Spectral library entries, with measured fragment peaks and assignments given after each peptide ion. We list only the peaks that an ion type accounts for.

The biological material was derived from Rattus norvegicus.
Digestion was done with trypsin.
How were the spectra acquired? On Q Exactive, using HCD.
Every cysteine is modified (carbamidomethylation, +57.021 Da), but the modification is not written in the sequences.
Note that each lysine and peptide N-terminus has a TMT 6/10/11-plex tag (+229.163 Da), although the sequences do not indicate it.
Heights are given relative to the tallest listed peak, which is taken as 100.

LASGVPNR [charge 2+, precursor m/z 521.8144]
pk 868.505 5 [b7]
pk 840.512 1 [a7]
pk 700.373 44 [y7]
pk 683.345 2 [y7-NH3]
pk 682.365 2 [y7-H2O]
pk 657.413 66 [b5]
pk 629.418 42 [a5]
pk 629.337 16 [y6]
pk 558.345 77 [b4]
pk 542.305 7 [y5]
pk 540.333 6 [b4-H2O]
pk 530.349 4 [a4]
pk 513.300 15 [precursor-NH3^2+]
pk 512.809 7 [precursor-H2O^2+]
pk 501.324 11 [b3]
pk 485.282 2 [y4]
pk 483.311 1 [b3-H2O]
pk 473.329 2 [a3]
pk 414.291 17 [b2]
pk 386.297 5 [a2]
pk 386.215 21 [y3]
pk 369.188 61 [y3-NH3]
pk 343.254 33 [b1]
pk 315.259 24 [a1]
pk 315.167 1 [int(ASGV)]
pk 289.162 2 [y2]
pk 272.135 23 [y2-NH3]
pk 230.170 100 [intact tag]
pk 212.103 22 [int(PN)]
pk 184.108 4 [int(PN-CO)]
pk 175.119 55 [y1]
pk 158.092 14 [y1-NH3]
pk 157.109 2 [y1-H2O]
pk 112.087 11 [immonium R-NH3]
ID confidence: firm

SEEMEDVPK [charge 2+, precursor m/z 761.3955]
pk 1205.596 1 [y8]
pk 1076.548 3 [y7]
pk 1049.464 33 [b7]
pk 1031.451 1 [b7-H2O]
pk 1021.471 6 [a7]
pk 950.397 100 [b6]
pk 947.505 7 [y6]
pk 932.386 6 [b6-H2O]
pk 835.369 10 [b5]
pk 816.468 5 [y5]
pk 807.375 3 [a5]
pk 752.390 9 [precursor-H2O^2+]
pk 706.328 12 [b4]
pk 687.423 6 [y4]
pk 678.334 4 [a4]
pk 575.287 18 [b3]
pk 572.397 33 [y3]
pk 554.384 1 [y3-H2O]
pk 547.294 8 [a3]
pk 473.328 95 [y2]
pk 446.245 13 [b2]
pk 418.249 6 [a2]
pk 376.276 20 [y1]
pk 376.117 1 [int(MED)]
pk 317.202 9 [b1]
pk 289.207 6 [a1]
pk 230.170 49 [intact tag]
ID confidence: firm

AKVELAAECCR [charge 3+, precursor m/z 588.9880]
pk 1008.421 35 [y8]
pk 879.378 26 [y7]
pk 766.297 27 [y6]
pk 715.901 6 [b9^2+]
pk 695.259 18 [y5]
pk 635.891 53 [b8^2+]
pk 535.849 69 [b6^2+]
pk 500.333 33 [b5^2+]
pk 495.179 24 [y3]
pk 478.153 8 [y3-NH3]
pk 443.791 71 [b4^2+]
pk 335.147 8 [y2]
pk 329.736 10 [b2^2+]
pk 318.123 12 [y2-NH3]
pk 301.206 8 [b1]
pk 230.170 100 [intact tag]
pk 175.118 34 [y1]
pk 158.092 7 [y1-NH3]
pk 133.043 16 [immonium C(cam)]
pk 102.055 3 [immonium E]
ID confidence: firm

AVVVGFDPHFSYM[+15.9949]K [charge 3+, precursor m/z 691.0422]
pk 1090.586 3 [y7-CH4SO]
pk 1057.526 2 [y6]
pk 1015.575 3 [b8 M+1]
pk 1014.576 2 [b8]
pk 994.530 3 [y6-CH4SO M+1]
pk 993.529 3 [y6-CH4SO]
pk 920.473 16 [y5]
pk 917.529 64 [b7]
pk 856.476 45 [y5-CH4SO]
pk 802.501 8 [b6]
pk 775.509 4 [a6 M+1]
pk 774.505 4 [a6]
pk 773.406 16 [y4]
pk 709.408 48 [y4-CH4SO]
pk 686.370 6 [y3]
pk 655.434 25 [b5]
pk 622.376 19 [y3-CH4SO]
pk 598.412 31 [b4]
pk 578.298 8 [y7^2+ M+1]
pk 577.798 7 [y7^2+]
pk 576.826 6 [b9^2+ M+1]
pk 576.324 5 [b9^2+]
pk 570.415 2 [a4]
pk 545.796 5 [y7-CH4SO^2+]
pk 529.271 6 [y6^2+]
pk 523.312 8 [y2]
pk 499.344 55 [b3]
pk 497.271 12 [y6-CH4SO^2+]
pk 471.349 8 [a3]
pk 469.220 3 [int(PHFS)]
pk 459.312 21 [y2-CH4SO]
pk 419.192 3 [int(VGFD)]
pk 400.276 53 [b2]
pk 382.187 8 [int(PHF)]
pk 376.276 30 [y1]
pk 372.281 10 [a2]
pk 320.125 5 [int(GFD)]
pk 301.207 35 [b1]
pk 285.134 14 [int(HF)]
pk 273.212 13 [a1]
pk 257.140 11 [int(HF-CO)]
pk 235.119 100 [int(PH)]
pk 230.170 43 [intact tag]
pk 207.124 34 [int(PH-CO)]
pk 199.144 3 [int(VV)]
pk 171.149 3 [int(VV-CO)]
pk 136.076 3 [immonium Y]
pk 120.081 21 [immonium F]
pk 110.072 77 [immonium H]
ID confidence: firm